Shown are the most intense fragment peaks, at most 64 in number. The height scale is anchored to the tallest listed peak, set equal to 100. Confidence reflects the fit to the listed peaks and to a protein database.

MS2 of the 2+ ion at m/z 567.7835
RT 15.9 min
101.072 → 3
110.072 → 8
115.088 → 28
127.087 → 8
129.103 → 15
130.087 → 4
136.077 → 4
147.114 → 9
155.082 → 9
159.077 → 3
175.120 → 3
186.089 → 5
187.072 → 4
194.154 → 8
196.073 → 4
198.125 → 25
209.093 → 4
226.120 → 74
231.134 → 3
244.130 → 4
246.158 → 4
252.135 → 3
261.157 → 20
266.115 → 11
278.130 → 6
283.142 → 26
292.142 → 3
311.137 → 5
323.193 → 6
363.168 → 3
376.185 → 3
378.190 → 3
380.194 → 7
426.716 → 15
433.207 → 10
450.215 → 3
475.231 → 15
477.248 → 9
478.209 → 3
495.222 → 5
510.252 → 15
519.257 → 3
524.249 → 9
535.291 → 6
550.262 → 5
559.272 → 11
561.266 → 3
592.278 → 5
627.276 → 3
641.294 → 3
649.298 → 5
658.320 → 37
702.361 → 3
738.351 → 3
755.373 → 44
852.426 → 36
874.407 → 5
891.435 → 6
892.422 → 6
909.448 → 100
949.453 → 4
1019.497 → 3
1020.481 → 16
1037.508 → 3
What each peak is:
147.114	y1
261.157	y2
376.185	y3
433.207	y4
561.266	y5
658.320	y6
755.373	y7
378.190	y7(2+)
852.426	y8
426.716	y8(2+)
909.448	y9
1037.508	y10
519.257	y10(2+)
226.120	b2
283.142	b3
380.194	b4
477.248	b5
702.361	b7
874.407	b9
129.103	y1-18
130.087	y1-17
244.130	y2-17
641.294	y6-17
738.351	y7-17
891.435	y9-18
892.422	y9-17
1019.497	y10-18
1020.481	y10-17
510.252	y10-18(2+)
209.093	b2-17
266.115	b3-17
363.168	b4-17
198.125	a2
559.272	parent-17(2+)
127.087	internal GP-28
155.082	internal GP
186.089	internal QG
252.135	internal GPP
495.222	internal PPQGD
592.278	internal PPPQGD
101.072	Imm-Q
Peptide: PQGPPPQGDNK, probability 0.99
Modifications: none; Elemental formula: C48H75N15O17; Theoretical neutral mass: 1133.5465 Da; Explained intensity: 80%; Cleavages seen: 10 of 10; From protein: Basic salivary proline-rich protein 2 (PRB2, P02812); Protein's organism: Homo sapiens

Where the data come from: Sampled organism(s): Homo sapiens. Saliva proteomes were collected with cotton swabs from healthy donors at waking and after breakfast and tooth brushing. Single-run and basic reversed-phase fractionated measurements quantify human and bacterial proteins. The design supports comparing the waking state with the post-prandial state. Sample conditions: material: saliva; clinical group: healthy. Proteolysis: trypsin. Peptide fragmentation: HCD.